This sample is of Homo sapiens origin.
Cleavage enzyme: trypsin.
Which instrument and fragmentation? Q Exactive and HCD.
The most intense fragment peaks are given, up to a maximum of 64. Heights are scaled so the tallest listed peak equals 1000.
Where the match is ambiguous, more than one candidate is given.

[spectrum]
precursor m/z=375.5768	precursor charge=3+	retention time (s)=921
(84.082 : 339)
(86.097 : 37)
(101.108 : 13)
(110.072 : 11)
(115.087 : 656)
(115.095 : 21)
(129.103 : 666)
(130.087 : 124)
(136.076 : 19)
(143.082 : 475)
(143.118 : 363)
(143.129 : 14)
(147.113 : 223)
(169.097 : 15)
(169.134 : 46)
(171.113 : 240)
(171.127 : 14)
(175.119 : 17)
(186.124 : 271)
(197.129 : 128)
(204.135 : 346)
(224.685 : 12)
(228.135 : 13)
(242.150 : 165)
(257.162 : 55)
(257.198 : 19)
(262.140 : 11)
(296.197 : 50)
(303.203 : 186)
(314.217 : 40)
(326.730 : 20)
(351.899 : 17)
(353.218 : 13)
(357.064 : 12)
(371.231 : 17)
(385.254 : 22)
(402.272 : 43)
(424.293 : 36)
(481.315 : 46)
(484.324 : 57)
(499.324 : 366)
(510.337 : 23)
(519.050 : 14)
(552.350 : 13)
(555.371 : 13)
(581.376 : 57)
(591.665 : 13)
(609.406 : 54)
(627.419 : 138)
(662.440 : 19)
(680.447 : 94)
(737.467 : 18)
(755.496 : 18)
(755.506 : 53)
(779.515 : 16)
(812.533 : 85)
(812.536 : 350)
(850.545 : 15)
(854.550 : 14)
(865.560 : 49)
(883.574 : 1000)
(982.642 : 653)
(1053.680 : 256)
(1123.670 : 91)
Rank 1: AAVAGKKPVVGK
Confidence: 99%
Modifications: none | Molecular formula: C51H93N15O13 | Calculated mass: 1123.7077 Da | Precursor mass error: +0.7 ppm | Bonds covered: 10 of 11 | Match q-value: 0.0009 | Taxon: Homo sapiens | Measured neutral mass: 1123.709 Da | Order not shown by the fragments: G5-K6
Fragment annotation:
m/z 147.113: y1
m/z 204.135: y2
m/z 303.203: y3
m/z 402.272: y4
m/z 499.324: y5
m/z 627.419: y6
m/z 314.217: y6^2
m/z 812.536: y8
m/z 883.574: y9
m/z 982.642: y10
m/z 1053.680: y11
m/z 351.899: y11^3
m/z 143.082: b2
m/z 242.150: b3
m/z 129.103: y1-H2O
m/z 130.087: y1-NH3
m/z 186.124: y2-H2O
m/z 115.087: a2
m/z 143.118: int. AV-CO
m/z 169.134: int. PV-CO
m/z 171.113: int. AV
m/z 197.129: int. PV
m/z 228.135: int. VAG
m/z 257.162: int. AGK
m/z 257.198: int. KK
m/z 296.197: int. PVV
m/z 353.218: int. PVVG
m/z 385.254: int. AGKK
m/z 424.293: int. KPVV
m/z 84.082: immonium K-NH3
m/z 101.108: immonium K